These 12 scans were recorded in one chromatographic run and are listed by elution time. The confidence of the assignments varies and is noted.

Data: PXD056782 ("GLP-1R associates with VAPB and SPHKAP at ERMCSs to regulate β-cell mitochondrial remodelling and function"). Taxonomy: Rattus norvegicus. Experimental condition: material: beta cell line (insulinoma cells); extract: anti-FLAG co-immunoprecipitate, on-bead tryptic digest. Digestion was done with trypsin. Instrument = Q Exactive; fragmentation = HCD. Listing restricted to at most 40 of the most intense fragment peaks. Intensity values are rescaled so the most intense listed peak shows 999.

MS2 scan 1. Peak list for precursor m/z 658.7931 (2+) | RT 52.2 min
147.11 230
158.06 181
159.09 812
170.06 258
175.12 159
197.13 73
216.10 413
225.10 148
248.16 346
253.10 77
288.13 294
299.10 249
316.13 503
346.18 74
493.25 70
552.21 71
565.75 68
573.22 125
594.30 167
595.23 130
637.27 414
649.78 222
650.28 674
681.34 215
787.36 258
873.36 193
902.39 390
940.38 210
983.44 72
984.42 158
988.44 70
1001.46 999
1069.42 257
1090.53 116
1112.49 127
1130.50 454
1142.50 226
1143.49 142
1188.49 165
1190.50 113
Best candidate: WEVDEMKETK plus a sodium ion in place of a proton (+21.982 Da), site not determined
Posterior probability: 90%
Ion assignments: 1001.46 (y8), 159.09 (immonium W), 650.28 (precursor-NH3^2+), 316.13 (b2), 1130.50 (y9), 902.39 (y7), 248.16 (y2), 288.13 (a2), 787.36 (y6), 1069.42 (b8), 147.11 (y1), 649.78 (precursor-H2O^2+), 940.38 (b7), 1112.49 (y9-H2O), 983.44 (y8-H2O), 565.75 (y9^2+)

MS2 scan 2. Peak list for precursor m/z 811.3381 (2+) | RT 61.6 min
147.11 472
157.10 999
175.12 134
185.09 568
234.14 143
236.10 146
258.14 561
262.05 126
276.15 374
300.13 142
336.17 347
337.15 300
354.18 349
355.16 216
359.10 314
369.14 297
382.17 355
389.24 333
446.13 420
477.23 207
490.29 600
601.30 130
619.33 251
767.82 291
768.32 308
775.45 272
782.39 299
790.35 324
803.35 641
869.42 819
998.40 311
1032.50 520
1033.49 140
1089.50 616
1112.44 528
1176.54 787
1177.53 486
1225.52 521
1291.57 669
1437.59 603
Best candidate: not identified

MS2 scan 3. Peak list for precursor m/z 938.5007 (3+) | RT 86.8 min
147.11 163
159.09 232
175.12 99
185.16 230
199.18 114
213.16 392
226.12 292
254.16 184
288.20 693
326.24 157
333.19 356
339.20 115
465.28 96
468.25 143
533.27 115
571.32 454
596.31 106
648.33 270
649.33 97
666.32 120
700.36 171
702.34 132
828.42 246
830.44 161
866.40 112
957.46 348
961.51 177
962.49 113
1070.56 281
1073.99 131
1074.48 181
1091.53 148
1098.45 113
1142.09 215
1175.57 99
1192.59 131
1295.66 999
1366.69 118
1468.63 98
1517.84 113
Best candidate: IVIFQSKPEIQYAPQLEQEPADLR as its M+1 isotope
Posterior probability: 90%
Modified residues: none
Ion assignments: 1295.66 (y11), 288.20 (y2), 571.32 (y5), 213.16 (b2), 957.46 (y8), 226.12 (int. PQ), 1070.56 (y9), 648.33 (y11^2+), 828.42 (y7), 185.16 (a2), 700.36 (y6), 326.24 (b3), 468.25 (int. PEIQ), 1366.69 (y12), 339.20 (int. PQL), 1517.84 (b13), 596.31 (int. PQLEQ), 175.12 (y1)

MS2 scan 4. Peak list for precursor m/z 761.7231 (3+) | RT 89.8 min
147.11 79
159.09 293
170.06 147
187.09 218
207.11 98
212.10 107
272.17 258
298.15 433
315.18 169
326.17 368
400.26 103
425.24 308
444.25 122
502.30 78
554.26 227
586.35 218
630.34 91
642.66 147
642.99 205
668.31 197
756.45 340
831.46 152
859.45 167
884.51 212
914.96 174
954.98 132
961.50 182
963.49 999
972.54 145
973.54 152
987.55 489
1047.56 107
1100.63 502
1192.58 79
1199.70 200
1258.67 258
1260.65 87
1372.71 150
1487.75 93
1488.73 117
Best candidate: [Carbamyl]-WKPPMIDNPNYQGIWKPR
Posterior probability: 60%
Also possible: WK[Carbamyl]PPMIDNPNYQGIWKPR 25%
Ion assignments (best match): 963.49 (y16^2+), 756.45 (y6), 159.09 (immonium W), 1258.67 (y10), 272.17 (y2), 554.26 (int. PPMID), 586.35 (y4), 884.51 (y7), 642.99 (y16^3+ isotope), 668.31 (int. PPMIDN), 914.96 (y15^2+), 1372.71 (y11), 642.66 (y16^3+), 954.98 (y16-NH3^2+), 1047.56 (y8), 400.26 (y3), 1487.75 (y12)

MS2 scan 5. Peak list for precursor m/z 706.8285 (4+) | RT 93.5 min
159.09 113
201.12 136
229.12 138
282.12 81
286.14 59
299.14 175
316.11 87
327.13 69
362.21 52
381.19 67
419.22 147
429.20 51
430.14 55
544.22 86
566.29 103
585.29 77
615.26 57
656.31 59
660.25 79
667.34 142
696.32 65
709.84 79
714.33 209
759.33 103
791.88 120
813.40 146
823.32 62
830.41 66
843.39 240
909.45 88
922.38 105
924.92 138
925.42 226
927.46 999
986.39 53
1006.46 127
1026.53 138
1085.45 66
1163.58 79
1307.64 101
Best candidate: VEAEDVGVYYCAN[Deamidated]LQELPYTFGGGTK
Posterior probability: 65%
Also possible: VEAEDVGVYYCANLQ[Deamidated]ELPYTFGGGTK 20%
Ion assignments (best match): 927.46 (y9), 299.14 (int. YY-CO), 419.22 (y5), 667.34 (y7), 229.12 (b2), 201.12 (a2), 566.29 (y6), 909.45 (y9-H2O), 316.11 (int. AED), 544.22 (b5), 327.13 (int. YY), 830.41 (y8), 430.14 (int. YYC), 362.21 (y4), 429.20 (b4)

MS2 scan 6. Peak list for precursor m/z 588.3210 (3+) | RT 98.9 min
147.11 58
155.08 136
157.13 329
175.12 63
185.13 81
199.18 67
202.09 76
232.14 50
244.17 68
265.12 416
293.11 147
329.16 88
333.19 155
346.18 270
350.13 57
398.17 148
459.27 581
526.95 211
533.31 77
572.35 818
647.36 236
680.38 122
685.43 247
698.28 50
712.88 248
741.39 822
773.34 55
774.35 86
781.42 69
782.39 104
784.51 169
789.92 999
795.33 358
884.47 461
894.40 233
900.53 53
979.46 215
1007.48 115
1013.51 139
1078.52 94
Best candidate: ALPGMGTTIDVILINGR with a sodium ion in place of a proton (+21.982 Da) (unlocalised)
Posterior probability: 90%
Ion assignments: 789.92 (y15^2+), 741.39 (y14^2+), 572.35 (y5), 459.27 (y4), 157.13 (a2), 346.18 (y3), 712.88 (y13^2+), 685.43 (y6), 647.36 (y12^2+), 979.46 (b10), 526.95 (y15^3+), 784.51 (y7), 155.08 (int. PG), 1078.52 (b11), 329.16 (y3-NH3), 185.13 (b2), 175.12 (y1), 232.14 (y2)

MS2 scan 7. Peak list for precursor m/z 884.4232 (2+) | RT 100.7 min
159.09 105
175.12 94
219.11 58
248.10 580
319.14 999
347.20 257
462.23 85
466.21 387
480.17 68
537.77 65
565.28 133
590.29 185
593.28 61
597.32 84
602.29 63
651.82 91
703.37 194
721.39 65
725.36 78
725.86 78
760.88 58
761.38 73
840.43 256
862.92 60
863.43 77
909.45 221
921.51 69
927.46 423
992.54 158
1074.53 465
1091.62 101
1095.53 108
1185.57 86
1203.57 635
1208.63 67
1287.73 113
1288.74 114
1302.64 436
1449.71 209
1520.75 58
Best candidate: [Carbamyl]-GFAFVEFSHLQDATR
Posterior probability: 90%
Modified residues: carbamylation on the N-terminus
Ion assignments: 319.14 (b3), 1203.57 (y10), 248.10 (b2), 1074.53 (y9), 1302.64 (y11), 927.46 (y8), 466.21 (b4), 347.20 (y3), 840.43 (y7), 909.45 (y8-H2O), 1449.71 (y12), 703.37 (y6), 590.29 (y5), 565.28 (b5), 175.12 (y1), 651.82 (y11^2+), 1185.57 (y10-H2O), 462.23 (y4), 725.86 (y12^2+ isotope), 725.36 (y12^2+), 761.38 (y13^2+ isotope), 537.77 (y9^2+), 602.29 (y10^2+), 593.28 (y10-H2O^2+), 760.88 (y13^2+), 1520.75 (y13), 219.11 (int. FA)

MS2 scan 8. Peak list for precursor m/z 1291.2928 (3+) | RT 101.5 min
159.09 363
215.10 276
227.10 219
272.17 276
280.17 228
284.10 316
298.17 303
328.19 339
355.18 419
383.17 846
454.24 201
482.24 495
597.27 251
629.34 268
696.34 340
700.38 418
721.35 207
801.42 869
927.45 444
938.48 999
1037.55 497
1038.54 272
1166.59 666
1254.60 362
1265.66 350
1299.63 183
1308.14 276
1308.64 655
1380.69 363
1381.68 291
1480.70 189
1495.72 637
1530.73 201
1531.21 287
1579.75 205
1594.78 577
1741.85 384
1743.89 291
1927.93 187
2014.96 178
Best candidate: unknown

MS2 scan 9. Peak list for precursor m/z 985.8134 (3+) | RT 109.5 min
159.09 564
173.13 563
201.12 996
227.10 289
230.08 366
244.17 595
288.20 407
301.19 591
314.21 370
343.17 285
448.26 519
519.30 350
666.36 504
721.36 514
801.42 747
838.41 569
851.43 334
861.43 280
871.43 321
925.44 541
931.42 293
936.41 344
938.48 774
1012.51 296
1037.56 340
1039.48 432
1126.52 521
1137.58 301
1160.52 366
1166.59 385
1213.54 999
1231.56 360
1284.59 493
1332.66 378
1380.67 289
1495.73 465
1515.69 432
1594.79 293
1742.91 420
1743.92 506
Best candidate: TVLFGFGSGTGLSFADLASSNSGDFAFGPK as its M+1 isotope
Posterior probability: 90%
Modified residues: none
Ion assignments: 1213.54 (y12), 201.12 (b2), 244.17 (y2), 301.19 (y3), 838.41 (y8), 173.13 (a2), 925.44 (y9), 1126.52 (y11), 448.26 (y4), 666.36 (y6), 1284.59 (y13), 1039.48 (y10), 314.21 (b3), 519.30 (y5)

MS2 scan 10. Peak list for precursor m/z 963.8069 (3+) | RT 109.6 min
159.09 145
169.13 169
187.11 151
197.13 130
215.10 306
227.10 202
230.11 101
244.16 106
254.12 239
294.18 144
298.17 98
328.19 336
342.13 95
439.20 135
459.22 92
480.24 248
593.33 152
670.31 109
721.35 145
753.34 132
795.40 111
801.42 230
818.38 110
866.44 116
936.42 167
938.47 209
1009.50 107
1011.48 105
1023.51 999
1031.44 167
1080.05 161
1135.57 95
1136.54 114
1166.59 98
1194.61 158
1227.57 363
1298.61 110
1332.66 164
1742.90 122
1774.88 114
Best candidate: QFYVSIQPPVGELMAPVFMSENEFK as its M+2 isotope
Posterior probability: 90%
Modified residues: none
Ion assignments: 1227.57 (y10), 480.24 (int. PPVGE), 1031.44 (y8), 593.33 (int. PPVGEL), 721.35 (b6-NH3), 294.18 (y2), 439.20 (b3), 753.34 (y6), 866.44 (b7), 1298.61 (y11), 1011.48 (y18^2+)

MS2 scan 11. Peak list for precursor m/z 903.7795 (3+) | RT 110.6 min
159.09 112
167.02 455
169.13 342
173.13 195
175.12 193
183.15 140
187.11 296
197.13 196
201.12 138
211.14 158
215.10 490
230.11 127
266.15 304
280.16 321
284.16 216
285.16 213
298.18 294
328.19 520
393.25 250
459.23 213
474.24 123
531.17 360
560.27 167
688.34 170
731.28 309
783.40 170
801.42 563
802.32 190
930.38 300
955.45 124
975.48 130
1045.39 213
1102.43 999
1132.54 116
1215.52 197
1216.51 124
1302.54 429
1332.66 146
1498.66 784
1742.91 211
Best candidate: INGIFEQLGAYIQESAGFLEDTHR as its M+1 isotope
Posterior probability: 25%
Also possible: IN[Deamidated]GIFEQLGAYIQESAGFLEDTHR 15%; INGIFEQ[Deamidated]LGAYIQESAGFLEDTHR 5%; INGIFEQLGAYIQ[Deamidated]ESAGFLEDTHR 5%
Ion assignments (best match): 285.16 (b3), 459.23 (y7^2+), 175.12 (y1), 1132.54 (y10)

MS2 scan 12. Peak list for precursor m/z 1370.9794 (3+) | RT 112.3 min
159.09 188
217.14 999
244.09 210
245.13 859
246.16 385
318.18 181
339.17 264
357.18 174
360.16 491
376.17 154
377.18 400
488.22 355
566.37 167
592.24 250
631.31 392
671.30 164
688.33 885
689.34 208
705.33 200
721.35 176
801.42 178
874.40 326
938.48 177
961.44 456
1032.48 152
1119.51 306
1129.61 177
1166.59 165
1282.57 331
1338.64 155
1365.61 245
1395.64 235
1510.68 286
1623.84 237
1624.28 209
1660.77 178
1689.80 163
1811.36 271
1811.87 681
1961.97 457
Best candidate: MLDQPFMTDIIEASSISHMPQ[Deamidated]LIDIYSASWGPTDNGK as its M+1 isotope
Posterior probability: 85%
Also possible: MLDQPFMTDIIEASSISHMPQLIDIYSASWGPTDNGK as its M+2 isotope 5%
Modified residues: deamidation on Q21
Ion assignments (best match): 217.14 (a2), 688.33 (y7), 245.13 (b2), 1811.87 (y33^2+), 360.16 (b3), 961.44 (y9), 631.31 (y6), 488.22 (b4), 1282.57 (y12), 874.40 (y8), 1119.51 (y11), 1510.68 (y14), 592.24 (int. PFMTD), 1395.64 (y13), 244.09 (int. DQ), 1624.28 (y30^2+), 705.33 (int. PFMTDI), 159.09 (immonium W), 318.18 (y3), 357.18 (int. LDQ), 671.30 (y7-NH3), 1689.80 (y31^2+), 1338.64 (y25^2+), 376.17 (int. PFM), 1032.48 (y10)